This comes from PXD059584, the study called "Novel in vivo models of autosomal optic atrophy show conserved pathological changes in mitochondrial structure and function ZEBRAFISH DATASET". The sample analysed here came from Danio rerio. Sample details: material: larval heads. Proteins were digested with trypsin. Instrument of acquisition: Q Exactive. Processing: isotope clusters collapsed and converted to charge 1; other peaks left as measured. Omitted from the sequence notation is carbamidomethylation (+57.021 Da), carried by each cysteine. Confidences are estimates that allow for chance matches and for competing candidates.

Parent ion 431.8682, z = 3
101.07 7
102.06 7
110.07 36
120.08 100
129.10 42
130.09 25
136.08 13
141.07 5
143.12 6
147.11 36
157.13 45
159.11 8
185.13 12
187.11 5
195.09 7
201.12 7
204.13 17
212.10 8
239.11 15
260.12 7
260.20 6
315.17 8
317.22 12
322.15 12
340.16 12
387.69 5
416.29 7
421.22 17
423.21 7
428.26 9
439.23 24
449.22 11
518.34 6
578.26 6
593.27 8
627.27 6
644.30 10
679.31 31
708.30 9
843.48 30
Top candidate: HTTVFDNM[Oxidation]QGK
Estimated confidence: confident
Other candidates: none
Modifications: oxidation on M8
Mass error: +0.6 ppm
Intensity explained: 61%
Cleavages seen: 7 of 10
Taxon: Danio rerio
Interpreted peaks: F immonium 120.08 | y1-H2O 129.10 | H immonium 110.07 | y1 147.11 | y1-NH3 130.09 | b4 439.23 | b4-H2O 421.22 | y2 204.13 | b2 239.11 | b3-H2O 322.15 | b3 340.16 | y6-CH4SO 644.30 | y6 708.30 | y5 593.27 | y3-NH3 315.17 | Q immonium 101.07 | internal TV 201.12 | y2-NH3 187.11